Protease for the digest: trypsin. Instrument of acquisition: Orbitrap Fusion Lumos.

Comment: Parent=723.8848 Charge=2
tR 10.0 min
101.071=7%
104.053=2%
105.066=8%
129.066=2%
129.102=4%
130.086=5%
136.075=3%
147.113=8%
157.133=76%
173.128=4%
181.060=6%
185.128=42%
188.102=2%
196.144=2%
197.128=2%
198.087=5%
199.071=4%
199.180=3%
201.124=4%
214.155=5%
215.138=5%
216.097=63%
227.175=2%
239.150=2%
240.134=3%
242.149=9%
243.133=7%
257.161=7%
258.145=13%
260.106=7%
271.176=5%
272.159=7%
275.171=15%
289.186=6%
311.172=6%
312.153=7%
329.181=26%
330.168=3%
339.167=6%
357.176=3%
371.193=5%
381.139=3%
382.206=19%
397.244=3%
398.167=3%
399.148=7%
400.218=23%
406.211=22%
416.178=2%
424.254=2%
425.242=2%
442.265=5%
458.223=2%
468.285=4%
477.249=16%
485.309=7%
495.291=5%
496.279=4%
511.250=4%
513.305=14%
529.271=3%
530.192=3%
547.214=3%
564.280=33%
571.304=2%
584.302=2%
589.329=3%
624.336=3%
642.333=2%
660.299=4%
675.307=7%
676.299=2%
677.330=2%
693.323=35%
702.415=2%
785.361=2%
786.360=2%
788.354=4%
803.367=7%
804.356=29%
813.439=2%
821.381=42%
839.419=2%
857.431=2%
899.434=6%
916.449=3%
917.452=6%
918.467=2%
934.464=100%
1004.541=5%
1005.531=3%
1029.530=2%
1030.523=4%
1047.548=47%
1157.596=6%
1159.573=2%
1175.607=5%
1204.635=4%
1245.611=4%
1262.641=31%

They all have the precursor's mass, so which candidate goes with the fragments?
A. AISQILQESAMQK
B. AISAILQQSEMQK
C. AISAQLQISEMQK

AISQILQESAMQK, listed as A. Number of matched b and y ions: 15 for A, 7 for B and 7 for C.

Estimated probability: 0.99
Peak identities: 101.071 imm(Q) | 104.053 imm(M) | 129.102 y1-H2O+ | 130.086 y1-NH3+ | 147.113 y1+ | 157.133 a2+ | 173.128 internal IS-CO | 185.128 b2+ | 188.102 internal SQ-CO | 198.087 internal SQ-H2O | 199.180 internal IL-CO | 201.124 internal IS | 214.155 internal QI-CO | 216.097 internal SQ | 227.175 internal IL | 242.149 internal QI | 257.161 y2-H2O+ | 258.145 y2-NH3+ | 260.106 internal MQ | 272.159 b3+ | 275.171 y2+ | 311.172 internal ISQ-H2O | 329.181 internal ISQ | 371.193 internal LQE | 382.206 b4-H2O+ | 400.218 b4+ | 406.211 y3+ | 416.178 internal QESA | 442.265 internal ISQI | 458.223 internal LQES | 477.249 y4+ | 485.309 a5+ | 495.291 b5-H2O+ | 496.279 b5-NH3+ | 513.305 b5+ | 564.280 y5+ | 675.307 y6-H2O+ | 676.299 y6-NH3+ | 693.323 y6+ | 803.367 y7-H2O+ | 804.356 y7-NH3+ | 821.381 y7+ | 916.449 y8-H2O+ | 934.464 y8+ | 1029.530 y9-H2O+ | 1030.523 y9-NH3+ | 1047.548 y9+ | 1157.596 y10-H2O+ | 1175.607 y10+ | 1245.611 y11-NH3+ | 1262.641 y11+